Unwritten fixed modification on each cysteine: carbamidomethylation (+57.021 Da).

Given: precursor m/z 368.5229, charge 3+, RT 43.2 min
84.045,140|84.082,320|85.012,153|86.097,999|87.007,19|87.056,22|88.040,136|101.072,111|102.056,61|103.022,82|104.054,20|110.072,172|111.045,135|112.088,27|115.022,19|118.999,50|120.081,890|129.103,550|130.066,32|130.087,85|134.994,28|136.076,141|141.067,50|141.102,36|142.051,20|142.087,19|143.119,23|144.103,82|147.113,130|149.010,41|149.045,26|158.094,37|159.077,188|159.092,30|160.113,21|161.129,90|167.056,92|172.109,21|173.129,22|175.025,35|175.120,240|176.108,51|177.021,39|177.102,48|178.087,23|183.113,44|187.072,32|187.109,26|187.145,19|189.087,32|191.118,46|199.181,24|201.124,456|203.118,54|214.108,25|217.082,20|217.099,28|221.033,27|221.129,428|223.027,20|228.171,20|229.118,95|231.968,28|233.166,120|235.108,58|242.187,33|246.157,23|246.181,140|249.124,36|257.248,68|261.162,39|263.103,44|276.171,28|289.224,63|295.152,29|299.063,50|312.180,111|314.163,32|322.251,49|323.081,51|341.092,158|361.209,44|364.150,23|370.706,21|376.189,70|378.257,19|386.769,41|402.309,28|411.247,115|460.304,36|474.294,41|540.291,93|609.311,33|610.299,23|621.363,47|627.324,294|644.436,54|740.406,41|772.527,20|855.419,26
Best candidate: TFDLSEVHR
Certainty: firm, 99%
Modifications: none | Formula: C48H74N14O16 | Precursor mass error: +5.6 ppm | Intensity explained: 44% | Bonds covered: 7 of 8 | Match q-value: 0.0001 | Observed mass: 1102.547 Da
Assigned peaks: 84.045 = imm(E-H2O); 86.097 = imm(L/I); 88.040 = imm(D); 102.056 = imm(E); 110.072 = imm(H); 112.088 = imm(R-NH3); 120.081 = imm(F); 158.094 = y1-NH3; 175.120 = y1; 221.129 = a2; 249.124 = b2; 295.152 = y2-NH3; 312.180 = y2; 314.163 = y5++; 364.150 = b3; 370.706 = y6++; 376.189 = int FDL; 411.247 = y3; 540.291 = y4; 609.311 = y5-H2O; 610.299 = y5-NH3; 627.324 = y5; 740.406 = y6

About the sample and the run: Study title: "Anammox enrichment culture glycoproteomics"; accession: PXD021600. The study's record names Candidatus Kuenenia stuttgartensis and Candidatus Brocadia sapporoensis. The sample: material: enrichment culture biomass. The proteins had been digested by trypsin. Which instrument and fragmentation? Q Exactive and HCD.